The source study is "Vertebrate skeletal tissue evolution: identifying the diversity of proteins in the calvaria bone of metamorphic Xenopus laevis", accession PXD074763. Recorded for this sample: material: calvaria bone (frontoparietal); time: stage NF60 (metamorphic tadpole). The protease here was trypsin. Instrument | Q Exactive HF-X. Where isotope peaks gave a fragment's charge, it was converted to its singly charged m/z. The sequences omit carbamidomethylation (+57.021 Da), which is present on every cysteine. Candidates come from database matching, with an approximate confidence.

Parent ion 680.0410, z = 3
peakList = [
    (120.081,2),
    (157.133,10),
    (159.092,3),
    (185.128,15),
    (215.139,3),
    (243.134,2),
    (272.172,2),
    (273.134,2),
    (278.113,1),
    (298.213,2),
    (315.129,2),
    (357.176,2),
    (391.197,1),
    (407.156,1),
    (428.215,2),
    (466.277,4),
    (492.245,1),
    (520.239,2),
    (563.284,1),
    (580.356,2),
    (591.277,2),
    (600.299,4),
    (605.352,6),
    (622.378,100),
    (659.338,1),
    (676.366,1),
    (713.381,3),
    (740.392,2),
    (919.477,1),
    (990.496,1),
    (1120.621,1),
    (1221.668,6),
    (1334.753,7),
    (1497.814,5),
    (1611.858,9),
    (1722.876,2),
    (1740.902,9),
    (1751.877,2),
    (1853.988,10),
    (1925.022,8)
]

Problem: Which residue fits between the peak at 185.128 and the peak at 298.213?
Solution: A residue mass of 113.084, that of leucine or isoleucine (L/I), matches the observed gap of 113.085.

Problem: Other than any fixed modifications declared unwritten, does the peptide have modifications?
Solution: No.

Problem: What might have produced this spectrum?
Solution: IALENYITALQADPPRPR
Conf.: 99%
Other candidates: n/a

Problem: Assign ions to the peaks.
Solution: 272.172 = y2+, 622.378 = y5+, 1120.621 = y10+, 1221.668 = y11+, 1334.753 = y12+, 1497.814 = y13+, 1611.858 = y14+, 1740.902 = y15+, 1853.988 = y16+, 1925.022 = y17+, 185.128 = b2+, 298.213 = b3+, 605.352 = y5-NH3+, 919.477 = y8-NH3+, 1722.876 = y15-H2O+, 157.133 = a2+, 215.139 = int(IT), 243.134 = int(LE), 278.113 = int(NY), 315.129 = int(QAD), 357.176 = int(LEN), 391.197 = int(NYI), 407.156 = int(ENY), 428.215 = int(ALEN), 492.245 = int(NYIT), 520.239 = int(LENY)

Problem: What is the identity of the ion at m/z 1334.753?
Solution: The ion y12+ gives the peak at m/z 1334.753; it corresponds to the last 12 residues (ITALQADPPRPR), charge 1+.